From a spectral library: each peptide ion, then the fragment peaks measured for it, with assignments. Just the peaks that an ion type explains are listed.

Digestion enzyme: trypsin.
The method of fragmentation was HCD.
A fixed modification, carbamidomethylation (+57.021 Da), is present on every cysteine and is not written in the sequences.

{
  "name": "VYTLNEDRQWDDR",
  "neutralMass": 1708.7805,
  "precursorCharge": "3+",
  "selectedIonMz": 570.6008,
  "mz_values": [101.071, 136.076, 158.093, 175.119, 187.144, 197.129, 215.140, 235.144, 263.139, 265.119, 273.120, 290.146, 346.177, 364.188, 405.174, 438.209, 495.724, 496.226, 586.271, 617.264, 673.808, 674.311, 701.298, 702.311, 719.312, 724.331, 796.861, 797.363, 805.863, 1216.506],
  "intensity_values": [35, 1000, 51, 565, 168, 51, 50, 534, 115, 33, 55, 876, 41, 30, 35, 79, 34, 34, 52, 51, 64, 68, 58, 40, 43, 375, 53, 69, 130, 37],
  "ion": ["Q immonium", "Y immonium", "y1-NH3", "y1", "internal TL-CO", "internal TL-H2O", "internal TL", "a2", "b2", "internal YT", "y2-NH3", "y2", "b3-H2O", "b3", "y3", "y6++", "y7++", "y7++ isotope", "internal DRQW", "y9++", "y10++", "y10++ isotope", "y5-H2O", "b11-NH3++", "y5", "y11++", "y12-H2O++", "y12-H2O++ isotope", "y12++", "y9-NH3"]
}
Estimated probability: 0.99